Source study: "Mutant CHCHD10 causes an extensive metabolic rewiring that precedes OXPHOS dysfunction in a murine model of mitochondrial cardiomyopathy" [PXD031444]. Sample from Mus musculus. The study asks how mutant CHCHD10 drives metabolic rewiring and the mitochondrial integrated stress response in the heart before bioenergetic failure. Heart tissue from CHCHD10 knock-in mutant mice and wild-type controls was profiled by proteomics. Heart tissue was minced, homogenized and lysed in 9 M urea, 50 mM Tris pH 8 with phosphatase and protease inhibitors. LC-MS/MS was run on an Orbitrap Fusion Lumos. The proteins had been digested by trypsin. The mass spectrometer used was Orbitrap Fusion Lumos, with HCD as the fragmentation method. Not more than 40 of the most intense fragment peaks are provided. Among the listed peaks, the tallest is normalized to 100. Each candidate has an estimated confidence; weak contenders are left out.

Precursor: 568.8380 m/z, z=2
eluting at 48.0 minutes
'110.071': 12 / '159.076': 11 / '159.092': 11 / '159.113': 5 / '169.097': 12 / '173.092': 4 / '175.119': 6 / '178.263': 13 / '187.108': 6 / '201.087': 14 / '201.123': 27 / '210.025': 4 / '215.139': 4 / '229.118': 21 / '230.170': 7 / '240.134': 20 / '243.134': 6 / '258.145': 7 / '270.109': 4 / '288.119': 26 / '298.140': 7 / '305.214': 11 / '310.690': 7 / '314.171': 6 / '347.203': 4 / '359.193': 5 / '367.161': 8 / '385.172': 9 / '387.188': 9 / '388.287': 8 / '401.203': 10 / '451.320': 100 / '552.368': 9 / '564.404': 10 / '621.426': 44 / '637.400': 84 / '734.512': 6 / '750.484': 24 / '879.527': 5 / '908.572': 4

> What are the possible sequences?
VSAELWK[TMTpro]
Assignment confidence: 0.95

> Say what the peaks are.
451.320 y1 | 637.400 y2 | 750.484 y3 | 879.527 y4 | 187.108 b2 | 258.145 b3 | 387.188 b4 | 169.097 b2-H2O | 240.134 b3-H2O | 159.113 a2 | 359.193 a4 | 159.076 int. SA | 173.092 int. AE-CO | 201.087 int. AE | 215.139 int. EL-CO | 243.134 int. EL | 270.109 int. SAE-H2O | 288.119 int. SAE | 314.171 int. AEL | 401.203 int. SAEL | 159.092 imm W | 305.214 cleaved tag

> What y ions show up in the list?
y1, y2, y3 and y4.

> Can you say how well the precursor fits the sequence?
Theory gives m/z 568.8354; the error is then +4.6 ppm.

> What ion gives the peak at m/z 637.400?
What appears at m/z 637.400 is y2, namely the last 2 residues (WK), charge 1+.